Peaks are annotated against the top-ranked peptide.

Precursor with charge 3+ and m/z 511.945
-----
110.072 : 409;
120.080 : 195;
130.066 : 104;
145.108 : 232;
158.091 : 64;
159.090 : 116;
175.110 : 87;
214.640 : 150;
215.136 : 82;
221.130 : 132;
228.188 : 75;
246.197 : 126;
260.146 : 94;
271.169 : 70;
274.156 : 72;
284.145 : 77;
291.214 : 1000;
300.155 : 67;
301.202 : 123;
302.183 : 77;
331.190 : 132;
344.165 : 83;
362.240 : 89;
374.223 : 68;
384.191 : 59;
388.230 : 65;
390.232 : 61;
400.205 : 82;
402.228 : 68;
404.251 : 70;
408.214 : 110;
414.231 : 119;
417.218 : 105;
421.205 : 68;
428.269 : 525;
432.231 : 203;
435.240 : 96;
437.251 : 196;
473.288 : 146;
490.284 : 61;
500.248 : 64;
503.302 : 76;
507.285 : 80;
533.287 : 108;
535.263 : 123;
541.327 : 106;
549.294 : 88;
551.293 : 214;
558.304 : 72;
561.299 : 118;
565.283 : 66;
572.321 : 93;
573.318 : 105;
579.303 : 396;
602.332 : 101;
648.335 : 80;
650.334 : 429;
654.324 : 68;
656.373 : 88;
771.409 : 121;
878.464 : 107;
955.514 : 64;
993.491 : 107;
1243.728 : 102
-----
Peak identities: Imm-H at 110.072, Imm-F at 120.080, whole tag at 145.108, Imm-W at 159.090, y2++ at 214.640, y1+ at 291.214, int ALD at 300.155, b1+ at 331.190, b2-H2O+ at 414.231, y2+ at 428.269, b2+ at 432.231, b3-H2O+ at 561.299, b3+ at 579.303, y9++ at 602.332, b4+ at 650.334, y4+ at 656.373, y5+ at 771.409, b6+ at 878.464, y7+ at 955.514, b7+ at 993.491
Candidate sequences:
- [iTRAQ4plex]-WTFALDDIHK[iTRAQ4plex] (0.99)
PTMs: an iTRAQ 4-plex tag on the N-terminus and an iTRAQ 4-plex tag on K10 | Backbone bonds with an ion: 9 of 9 | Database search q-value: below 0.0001 | Taxon: Acidithiobacillus ferrooxidans | Precursor neutral mass: 1532.813 Da | Order taken from the database: none

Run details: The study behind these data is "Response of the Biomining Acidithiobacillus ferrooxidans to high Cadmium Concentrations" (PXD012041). The sample was obtained from Acidithiobacillus ferrooxidans ATCC 53993. Cells washed, sonicated; proteins precipitated, reduced (TCEP), alkylated (MMTS), trypsin-digested, iTRAQ 4-plex labelled (114 control, 115 adapted 100 mM CdSO4, 116 75 mM CdSO4 shock), pooled; nanoLC C18 250 min gradient, TripleTOF 5600 IDA. Sample conditions: strain: ATCC 53993; material: cells; itraq mix: control (114), adapted to 100 mM CdSO4 (115), 60 min shock in 75 mM CdSO4 (116). Protease: trypsin. Instrument used: TripleTOF 5600.